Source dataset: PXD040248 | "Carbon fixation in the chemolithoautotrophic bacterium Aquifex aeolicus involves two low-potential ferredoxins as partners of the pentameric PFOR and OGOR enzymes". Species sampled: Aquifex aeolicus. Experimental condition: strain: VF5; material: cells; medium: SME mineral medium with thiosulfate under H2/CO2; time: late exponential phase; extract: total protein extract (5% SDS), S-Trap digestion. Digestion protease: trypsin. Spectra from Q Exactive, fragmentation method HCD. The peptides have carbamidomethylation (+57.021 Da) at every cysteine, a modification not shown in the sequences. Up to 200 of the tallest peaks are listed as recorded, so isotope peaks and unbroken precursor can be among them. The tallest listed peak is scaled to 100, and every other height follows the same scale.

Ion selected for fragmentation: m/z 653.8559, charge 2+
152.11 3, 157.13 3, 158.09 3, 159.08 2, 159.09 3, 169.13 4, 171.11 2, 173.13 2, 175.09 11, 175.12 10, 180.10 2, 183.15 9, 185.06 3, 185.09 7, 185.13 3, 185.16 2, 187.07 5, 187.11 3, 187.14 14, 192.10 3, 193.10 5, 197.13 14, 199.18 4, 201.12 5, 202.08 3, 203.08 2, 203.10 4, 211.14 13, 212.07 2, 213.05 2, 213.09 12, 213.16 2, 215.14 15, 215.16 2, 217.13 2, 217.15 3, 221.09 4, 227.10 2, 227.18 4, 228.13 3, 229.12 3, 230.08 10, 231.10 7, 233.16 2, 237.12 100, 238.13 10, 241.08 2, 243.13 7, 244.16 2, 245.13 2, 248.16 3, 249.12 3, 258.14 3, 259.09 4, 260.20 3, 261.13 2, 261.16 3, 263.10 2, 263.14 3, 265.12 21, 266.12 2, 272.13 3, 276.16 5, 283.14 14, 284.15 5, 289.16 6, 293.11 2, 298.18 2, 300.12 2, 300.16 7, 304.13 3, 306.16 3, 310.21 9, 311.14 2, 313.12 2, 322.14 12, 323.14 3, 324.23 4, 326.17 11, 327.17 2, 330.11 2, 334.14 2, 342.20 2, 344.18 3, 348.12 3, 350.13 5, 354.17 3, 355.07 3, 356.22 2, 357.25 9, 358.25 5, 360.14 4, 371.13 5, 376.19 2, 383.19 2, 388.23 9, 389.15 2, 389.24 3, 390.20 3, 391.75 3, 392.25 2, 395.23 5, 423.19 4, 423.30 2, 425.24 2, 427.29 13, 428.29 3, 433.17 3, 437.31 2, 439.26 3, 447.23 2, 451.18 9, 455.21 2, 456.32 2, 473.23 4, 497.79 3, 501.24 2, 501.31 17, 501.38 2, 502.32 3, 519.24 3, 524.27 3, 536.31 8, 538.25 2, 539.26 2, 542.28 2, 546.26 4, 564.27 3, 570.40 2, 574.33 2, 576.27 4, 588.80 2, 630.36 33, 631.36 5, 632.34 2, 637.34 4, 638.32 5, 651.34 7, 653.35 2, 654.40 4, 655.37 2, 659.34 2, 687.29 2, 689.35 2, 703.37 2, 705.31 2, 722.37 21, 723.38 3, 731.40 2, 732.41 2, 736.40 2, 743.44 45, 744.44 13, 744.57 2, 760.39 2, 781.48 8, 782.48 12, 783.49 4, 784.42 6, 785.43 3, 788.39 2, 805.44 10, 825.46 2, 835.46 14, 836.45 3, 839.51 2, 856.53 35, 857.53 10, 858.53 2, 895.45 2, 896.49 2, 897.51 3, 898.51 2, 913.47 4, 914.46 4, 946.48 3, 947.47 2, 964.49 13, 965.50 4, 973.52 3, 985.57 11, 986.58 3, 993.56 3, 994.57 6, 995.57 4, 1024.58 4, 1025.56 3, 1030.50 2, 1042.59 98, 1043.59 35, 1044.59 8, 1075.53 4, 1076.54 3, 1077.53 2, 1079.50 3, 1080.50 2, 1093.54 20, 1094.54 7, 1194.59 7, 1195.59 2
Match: TYGELLELVNR [99%]
Formula: C58H95N15O19 | Theoretical neutral mass: 1305.6929 Da | Precursor error: +3.4 ppm | Bonds covered: 9 of 10 | Protein's organism: Aquifex aeolicus | Measured neutral mass: 1305.697 Da | Cleavage: one end was not made by the enzyme
Labelled peaks: 237.12 [a2], 1042.59 [y9], 743.44 [y6], 856.53 [y7], 1043.59 [y9 13C], 630.36 [y5], 265.12 [b2], 501.31 [y4], 215.14 [int EL-CO], 744.44 [y6 13C], 322.14 [b3], 985.57 [y8], 238.13 [a2 13C], 857.53 [y7 13C], 175.12 [y1], 451.18 [b4], 388.23 [y3], 1044.59 [y9 13C2], 300.16 [int GEL], 243.13 [int EL], 289.16 [y2], 350.13 [int YGE], 631.36 [y5 13C], 187.07 [int GE], 193.10 [int YG-CO], 221.09 [int YG], 423.19 [a4], 1024.58 [y9-H2O], 227.18 [int LL], 199.18 [int LL-CO], 546.26 [b5-H2O], 433.17 [b4-H2O], 272.13 [y2-NH3], 986.58 [y8 13C], 1025.56 [y9-NH3], 502.32 [y4 13C], 304.13 [b3-H2O], 158.09 [y1-NH3], 564.27 [b5], 323.14 [b3 13C], 185.16 [int LV-CO], 159.08 [int GE-CO], 266.12 [b2 13C], 659.34 [b6-H2O], 356.22 [int ELL], 839.51 [y7-NH3], 213.16 [int LV], 342.20 [int ELV], 788.39 [b7-H2O], 858.53 [y7 13C2]